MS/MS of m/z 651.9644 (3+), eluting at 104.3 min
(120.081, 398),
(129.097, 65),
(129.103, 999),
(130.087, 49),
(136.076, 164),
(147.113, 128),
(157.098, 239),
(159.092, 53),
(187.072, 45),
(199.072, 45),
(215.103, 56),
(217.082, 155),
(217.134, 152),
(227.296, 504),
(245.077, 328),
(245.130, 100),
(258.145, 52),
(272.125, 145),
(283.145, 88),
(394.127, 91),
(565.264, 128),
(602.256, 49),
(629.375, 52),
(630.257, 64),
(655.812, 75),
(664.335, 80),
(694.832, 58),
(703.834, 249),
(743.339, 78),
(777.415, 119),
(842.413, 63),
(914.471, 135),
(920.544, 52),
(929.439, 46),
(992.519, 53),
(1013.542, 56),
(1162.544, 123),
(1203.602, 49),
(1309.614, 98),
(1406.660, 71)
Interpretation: GVDEFPFC(+45.99)VHLVSW(+15.99)EK [75%]; else other [25%]
Fragment matches: 147.113 y_1; 565.264 y_4; 664.335 y_5; 777.415 y_6; 914.471 y_7; 1013.542 y_8; 1162.544 y_9; 1309.614 y_10; 1406.660 y_11; 703.834 y_11²⁺; 157.098 b_2; 272.125 b_3; 130.087 y_1-NH3; 258.145 y_2-H2O; 694.832 y_11-H2O²⁺; 129.103 a_2; 215.103 VD internal; 217.082 DE-CO internal; 217.134 FP-CO internal; 245.077 DE internal; 245.130 FP internal; 394.127 PFC(+45.99) internal; 630.257 PFC(+45.99)VH internal; 743.339 PFC(+45.99)VHL internal; 120.081 immonium F; 159.092 immonium W

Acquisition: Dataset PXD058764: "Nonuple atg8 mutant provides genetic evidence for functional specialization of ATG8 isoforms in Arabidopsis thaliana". Organism: Arabidopsis thaliana. Sample conditions: strain: Col-0; material: seedlings, 7-day-old; extract: streptavidin pull-down of biotinylated proteins, on-bead trypsin digest. The proteins underwent trypsin digestion. The spectra come from Orbitrap Exploris 480, and fragmentation was by HCD.